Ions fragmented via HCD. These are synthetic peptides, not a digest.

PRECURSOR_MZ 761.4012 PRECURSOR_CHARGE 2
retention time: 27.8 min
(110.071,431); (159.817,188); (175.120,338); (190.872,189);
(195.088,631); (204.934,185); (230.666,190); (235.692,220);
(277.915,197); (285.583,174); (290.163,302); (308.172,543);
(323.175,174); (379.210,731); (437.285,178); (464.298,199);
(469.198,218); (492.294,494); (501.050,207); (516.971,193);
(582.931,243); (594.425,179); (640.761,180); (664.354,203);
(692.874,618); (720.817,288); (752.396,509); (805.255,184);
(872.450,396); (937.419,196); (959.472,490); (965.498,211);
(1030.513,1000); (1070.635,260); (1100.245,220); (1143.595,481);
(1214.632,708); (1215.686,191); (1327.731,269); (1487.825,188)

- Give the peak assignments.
  y1 +R	175.120
y7	872.450
y8 +S	959.472
y9 +A	1030.513
y10 +I	1143.595
y11 +A	1214.632
y13 2+ +GL	692.874
b2 +HG	195.088
b3 +L	308.172
b4 +A	379.210
b5 +I	492.294
b3-H2O	290.163
a5	464.298
precursor-H2O 2+	752.396
Imm-H	110.071

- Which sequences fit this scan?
  HGLAIASHSVC[Carbamidomethyl]LTR (high)

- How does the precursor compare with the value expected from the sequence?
  m/z calculated: 761.4014. Resulting error: -0.2 ppm.

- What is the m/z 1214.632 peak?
  The ion observed at m/z 1214.632 is y11. It represents the last 11 residues (AIASHSVCLTR), charge 1+.